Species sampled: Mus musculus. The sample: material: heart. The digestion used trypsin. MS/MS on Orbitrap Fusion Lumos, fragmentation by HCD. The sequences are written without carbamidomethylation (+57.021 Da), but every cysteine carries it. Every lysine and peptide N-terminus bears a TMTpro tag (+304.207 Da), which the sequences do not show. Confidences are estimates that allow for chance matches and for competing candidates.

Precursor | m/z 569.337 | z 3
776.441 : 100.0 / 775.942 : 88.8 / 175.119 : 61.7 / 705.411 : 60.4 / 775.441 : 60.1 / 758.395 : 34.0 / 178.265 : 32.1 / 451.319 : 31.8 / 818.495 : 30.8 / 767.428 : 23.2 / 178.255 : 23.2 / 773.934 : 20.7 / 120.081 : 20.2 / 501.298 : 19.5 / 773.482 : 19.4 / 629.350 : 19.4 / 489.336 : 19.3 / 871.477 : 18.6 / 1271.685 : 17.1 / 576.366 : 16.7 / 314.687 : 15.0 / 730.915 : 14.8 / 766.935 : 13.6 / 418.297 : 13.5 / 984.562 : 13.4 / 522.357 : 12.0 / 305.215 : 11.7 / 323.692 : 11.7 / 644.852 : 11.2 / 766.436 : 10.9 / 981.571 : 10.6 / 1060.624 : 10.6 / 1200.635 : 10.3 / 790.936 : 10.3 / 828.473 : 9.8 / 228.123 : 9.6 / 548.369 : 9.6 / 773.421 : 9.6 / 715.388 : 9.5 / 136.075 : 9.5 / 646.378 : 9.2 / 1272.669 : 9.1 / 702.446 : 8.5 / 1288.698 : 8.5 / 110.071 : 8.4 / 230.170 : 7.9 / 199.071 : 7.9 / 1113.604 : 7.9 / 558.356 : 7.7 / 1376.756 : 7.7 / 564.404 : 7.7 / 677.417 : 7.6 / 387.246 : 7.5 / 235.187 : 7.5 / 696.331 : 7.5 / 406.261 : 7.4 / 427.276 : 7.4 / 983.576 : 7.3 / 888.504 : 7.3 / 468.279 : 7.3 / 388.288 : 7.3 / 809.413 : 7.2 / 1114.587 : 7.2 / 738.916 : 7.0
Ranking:
1. LASELLEW[Oxidation]IRR - 0.75
2. something else - 0.25
Precursor neutral mass: 1704.989 Da
Assignments:
* 175.119 = y1
* 305.215 = whole tag
* 323.692 = y4^2
* 418.297 = b1
* 427.276 = y3-NH3
* 489.336 = b2
* 501.298 = y7^2
* 548.369 = a3
* 558.356 = b3-H2O
* 576.366 = b3
* 629.350 = y4-NH3
* 644.852 = y10^2
* 646.378 = y4
* 677.417 = a4
* 705.411 = b4
* 758.395 = y5-NH3
* 766.436 = b10^2
* 766.935 = b10^2 iso1
* 818.495 = b5
* 871.477 = y6-NH3
* 888.504 = y6
* 983.576 = y7-H2O
* 984.562 = y7-NH3
* 1060.624 = b7
* 1113.604 = y8-NH3
* 1200.635 = y9-NH3
* 1271.685 = y10-NH3
* 1288.698 = y10